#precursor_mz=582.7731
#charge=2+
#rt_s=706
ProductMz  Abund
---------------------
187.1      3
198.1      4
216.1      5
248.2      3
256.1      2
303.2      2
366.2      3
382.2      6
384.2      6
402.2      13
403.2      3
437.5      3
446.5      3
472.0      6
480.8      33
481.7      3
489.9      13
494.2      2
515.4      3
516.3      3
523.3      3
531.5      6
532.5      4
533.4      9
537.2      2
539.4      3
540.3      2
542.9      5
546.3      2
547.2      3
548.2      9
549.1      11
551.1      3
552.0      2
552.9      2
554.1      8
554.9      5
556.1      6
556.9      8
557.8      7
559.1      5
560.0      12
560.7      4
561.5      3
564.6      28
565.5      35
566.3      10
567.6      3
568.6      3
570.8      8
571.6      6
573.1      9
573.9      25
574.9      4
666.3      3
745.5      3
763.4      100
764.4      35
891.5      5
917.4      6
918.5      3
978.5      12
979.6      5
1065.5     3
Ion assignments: 187.1 -> b2 | 248.2 -> y2 | 256.1 -> b3-H2O | 384.2 -> b4-H2O | 402.2 -> b4 | 403.2 -> b4 iso1 | 480.8 -> y9-H2O^2 | 489.9 -> y9^2 | 533.4 -> y10^2 | 573.9 -> prec-H2O^2 | 666.3 -> y6 | 745.5 -> y7-H2O | 763.4 -> y7 | 764.4 -> y7 iso1 | 891.5 -> y8 | 917.4 -> b9 | 918.5 -> b9 iso1 | 978.5 -> y9 | 979.6 -> y9 iso1 | 1065.5 -> y10
Top candidate: VSSQPSSEDTK - almost certain, 99%
Mods: none
Molecular formula: C46H77N13O22
Precursor mass error: +0.9 ppm
Matched intensity: 52%
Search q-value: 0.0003

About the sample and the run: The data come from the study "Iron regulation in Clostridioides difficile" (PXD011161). The sample was taken from Clostridioides difficile 050-P50-2011. Cells lysed by sonication in urea/thiourea/CHAPS buffer, acetone precipitation, SDS-PAGE with lanes cut into 10 slices, in-gel trypsin digestion; nanoLC (self-packed C18, 80 min acetic acid/acetonitrile gradient) on an Orbitrap Elite. Digestion enzyme: trypsin. These are CID spectra acquired on LTQ Orbitrap Elite. Fragments were measured at unit resolution, so match them within 0.5 m/z.